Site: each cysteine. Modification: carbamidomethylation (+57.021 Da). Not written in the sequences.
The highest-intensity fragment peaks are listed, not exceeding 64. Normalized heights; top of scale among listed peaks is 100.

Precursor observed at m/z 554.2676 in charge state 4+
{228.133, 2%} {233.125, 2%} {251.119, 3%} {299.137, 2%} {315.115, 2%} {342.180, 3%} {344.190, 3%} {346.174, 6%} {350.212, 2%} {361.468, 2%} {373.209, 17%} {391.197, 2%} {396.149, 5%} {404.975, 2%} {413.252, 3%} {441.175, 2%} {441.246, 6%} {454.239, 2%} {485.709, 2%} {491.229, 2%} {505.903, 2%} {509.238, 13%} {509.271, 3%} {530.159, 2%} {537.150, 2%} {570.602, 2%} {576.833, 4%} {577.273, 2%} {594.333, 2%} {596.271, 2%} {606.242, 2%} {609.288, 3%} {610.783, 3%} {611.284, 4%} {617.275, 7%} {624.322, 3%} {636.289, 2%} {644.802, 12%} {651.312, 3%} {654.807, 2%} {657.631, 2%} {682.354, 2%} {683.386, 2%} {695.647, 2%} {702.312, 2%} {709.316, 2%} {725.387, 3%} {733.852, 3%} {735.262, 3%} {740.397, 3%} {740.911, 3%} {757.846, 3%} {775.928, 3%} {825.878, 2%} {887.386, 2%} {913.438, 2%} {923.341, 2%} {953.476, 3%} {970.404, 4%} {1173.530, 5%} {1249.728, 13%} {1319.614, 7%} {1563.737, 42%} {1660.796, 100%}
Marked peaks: 228.13 [b2], 342.18 [int(PPF)], 373.21 [y3], 391.20 [b3], 441.18 [int(NYY)], 441.25 [int(PPFV)], 485.71 [y8^2+], 610.78 [y10^2+], 611.28 [y10^2+ isotope], 617.28 [y5], 651.31 [b5], 733.85 [y12^2+], 970.40 [y8], 1319.61 [y11], 1563.74 [y13], 1660.80 [y14]
Peptide: LNYYPPFVLHESHEDPEK (firm)
Formula: C103H144N24O31
Theoretical neutral mass: 2213.0429 Da
Precursor error: -0.7 ppm
Backbone bonds with an ion: 10 of 17
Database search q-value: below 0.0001
From protein: Respiratory growth induced protein 1 (RGI1, P40043)
Protein positions: 51-68
Organism: Saccharomyces cerevisiae

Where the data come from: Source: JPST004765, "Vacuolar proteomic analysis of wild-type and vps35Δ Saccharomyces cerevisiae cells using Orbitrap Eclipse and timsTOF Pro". The sample analysed here came from Saccharomyces cerevisiae. Recorded for this sample: strain: BY4741; material: isolated vacuoles; genotype: wild type; time: stationary phase. Cleaved with trypsin.